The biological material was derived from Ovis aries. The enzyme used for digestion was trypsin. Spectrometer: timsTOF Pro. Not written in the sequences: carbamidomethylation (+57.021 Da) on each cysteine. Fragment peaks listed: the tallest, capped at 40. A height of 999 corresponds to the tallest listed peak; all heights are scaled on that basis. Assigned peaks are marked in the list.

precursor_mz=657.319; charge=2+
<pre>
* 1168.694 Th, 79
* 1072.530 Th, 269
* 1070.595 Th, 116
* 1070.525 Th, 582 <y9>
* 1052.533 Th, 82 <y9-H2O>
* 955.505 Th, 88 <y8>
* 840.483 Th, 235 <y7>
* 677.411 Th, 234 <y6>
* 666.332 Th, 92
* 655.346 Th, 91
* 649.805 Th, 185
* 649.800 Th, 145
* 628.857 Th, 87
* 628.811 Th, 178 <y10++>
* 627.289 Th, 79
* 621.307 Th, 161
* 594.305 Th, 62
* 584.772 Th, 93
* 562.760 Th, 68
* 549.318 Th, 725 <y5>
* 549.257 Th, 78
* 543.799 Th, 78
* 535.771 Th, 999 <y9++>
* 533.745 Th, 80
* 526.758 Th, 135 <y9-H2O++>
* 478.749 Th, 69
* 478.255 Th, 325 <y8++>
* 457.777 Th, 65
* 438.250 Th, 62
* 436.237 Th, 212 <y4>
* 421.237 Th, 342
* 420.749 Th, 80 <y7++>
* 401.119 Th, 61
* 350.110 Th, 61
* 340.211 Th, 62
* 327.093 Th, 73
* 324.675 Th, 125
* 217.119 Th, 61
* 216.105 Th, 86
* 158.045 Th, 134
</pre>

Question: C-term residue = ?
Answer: R, arginine.

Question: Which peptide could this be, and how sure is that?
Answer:
1. GWN[+0.9840]DYKLGFGR | secure, 99%

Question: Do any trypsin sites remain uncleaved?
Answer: No cut occurred after K6, so the count is 1.

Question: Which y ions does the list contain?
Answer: y4, y5, y6, y7, y8, y9 and y10.

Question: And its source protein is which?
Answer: Microfibril-associated glycoprotein 4 (JEQ12_002992, A0A836A921), residues 98 to 108; it is shared, with other genes numbering 1.